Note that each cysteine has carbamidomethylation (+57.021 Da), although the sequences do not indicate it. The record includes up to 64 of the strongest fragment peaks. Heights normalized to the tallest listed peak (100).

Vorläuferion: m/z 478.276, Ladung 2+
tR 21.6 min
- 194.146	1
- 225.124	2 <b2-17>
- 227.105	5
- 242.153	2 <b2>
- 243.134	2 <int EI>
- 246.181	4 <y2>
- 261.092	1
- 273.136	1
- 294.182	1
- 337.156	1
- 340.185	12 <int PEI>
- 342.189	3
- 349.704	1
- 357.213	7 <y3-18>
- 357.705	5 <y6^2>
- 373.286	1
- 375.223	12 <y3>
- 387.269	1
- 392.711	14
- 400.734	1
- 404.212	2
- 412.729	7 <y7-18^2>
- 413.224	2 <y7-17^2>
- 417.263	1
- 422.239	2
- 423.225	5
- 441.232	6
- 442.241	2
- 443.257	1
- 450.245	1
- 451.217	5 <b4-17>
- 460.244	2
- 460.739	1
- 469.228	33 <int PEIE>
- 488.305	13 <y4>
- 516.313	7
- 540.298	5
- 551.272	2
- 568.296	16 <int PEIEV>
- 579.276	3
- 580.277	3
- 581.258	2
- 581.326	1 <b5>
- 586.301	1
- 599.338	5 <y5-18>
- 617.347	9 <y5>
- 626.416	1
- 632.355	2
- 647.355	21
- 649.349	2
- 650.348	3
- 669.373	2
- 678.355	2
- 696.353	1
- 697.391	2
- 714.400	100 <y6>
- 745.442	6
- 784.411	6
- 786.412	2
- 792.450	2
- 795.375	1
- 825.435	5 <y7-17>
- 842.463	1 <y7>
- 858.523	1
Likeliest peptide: IQPEIEVK (confidence 0.99)
Monoisotopic mass: 954.5386 Da; Share of listed intensity explained: 65%; Bonds covered: 6 of 7; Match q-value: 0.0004

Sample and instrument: The sample was obtained from Flavobacterium sp. F52. Conditions of this sample: material: whole cells; medium: minimal A medium with glucose. For digestion, trypsin was used. The peptides were measured on Orbitrap Fusion.